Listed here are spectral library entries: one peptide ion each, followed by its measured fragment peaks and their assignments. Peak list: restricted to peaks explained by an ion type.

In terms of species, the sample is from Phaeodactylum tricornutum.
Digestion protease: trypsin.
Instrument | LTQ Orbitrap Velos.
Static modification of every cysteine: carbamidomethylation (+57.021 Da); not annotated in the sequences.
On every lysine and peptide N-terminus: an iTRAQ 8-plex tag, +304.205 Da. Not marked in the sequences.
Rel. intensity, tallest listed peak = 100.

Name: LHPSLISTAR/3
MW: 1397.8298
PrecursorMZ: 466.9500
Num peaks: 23
110.07 25 Imm-H
157.10 7 int(PS-CO)
175.12 10 y1
185.09 7 int(PS)
278.18 30 b2^2+
298.18 5 int(PSL)
305.21 6 whole tag
361.22 9 b4-H2O^2+
370.22 12 b4^2+
417.76 9 b5-H2O^2+
418.29 44 b1
422.75 100 y8^2+
426.76 8 b5^2+
434.24 19 y4
460.95 35 p-H2O^3+
483.30 5 b6^2+
491.28 8 y9^2+
527.36 14 a2
547.32 18 y5
555.35 55 b2
660.40 22 y6
747.43 25 y7
844.49 42 y8
Conf.: very strong, 99%

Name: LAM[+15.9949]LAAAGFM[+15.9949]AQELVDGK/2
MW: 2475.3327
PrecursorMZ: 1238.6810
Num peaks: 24
305.21 26 whole tag
390.30 15 a1
418.29 78 b1
451.32 15 y1
461.34 6 a2
489.33 53 b2
508.34 100 y2
572.37 38 b3-CH4SO
623.36 64 y3
636.37 31 b3
685.45 19 b4-CH4SO
722.43 16 y4
749.45 15 b4
756.49 25 b5-CH4SO
820.49 19 b5
827.53 22 b6-CH4SO
835.52 6 y5
891.52 19 b6
898.57 15 b7-CH4SO
955.58 9 b8-CH4SO
962.56 11 b7
1019.58 10 b8
1102.65 9 b9-CH4SO
1166.65 7 b9
Conf.: very strong, 99%

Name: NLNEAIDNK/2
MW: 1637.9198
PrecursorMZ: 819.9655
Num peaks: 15
305.21 22 whole tag
391.26 10 a1
419.25 100 b1
451.31 28 y1
504.34 21 a2
532.34 23 b2
565.36 44 y2
646.38 33 b3
680.38 19 y3
747.43 10 a4
775.42 54 b4
846.46 42 b5
959.54 10 b6
1074.57 12 b7
1220.67 16 y8
Conf.: very strong, 99%

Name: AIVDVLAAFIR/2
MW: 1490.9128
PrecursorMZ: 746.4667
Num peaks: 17
175.12 61 y1
185.13 13 int(LA)
271.18 19 y2-NH3
328.19 17 int(IVD)
348.25 12 a1
376.25 100 b1
399.22 29 int(DVLA)
418.25 12 y3-NH3
489.33 26 b2
577.34 15 y5
690.43 17 y6
703.43 30 b4
789.50 76 y7
802.49 19 b5
904.52 29 y8
1003.59 37 y9
1116.68 40 y10
Conf.: very strong, 99%

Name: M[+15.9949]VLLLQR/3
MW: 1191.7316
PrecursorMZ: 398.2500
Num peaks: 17
175.12 6 y1
265.18 3 y4^2+
286.15 3 y2-NH3
303.18 10 y2
305.21 10 whole tag
321.72 2 y5^2+
376.92 11 p-CH4SO^3+
416.26 42 y3
452.24 52 b1
487.32 2 b2-CH4SO
523.32 5 a2
529.34 100 y4
551.31 68 b2
642.43 29 y5
664.40 14 b3
741.50 17 y6
777.48 4 b4
Conf.: very strong, 99%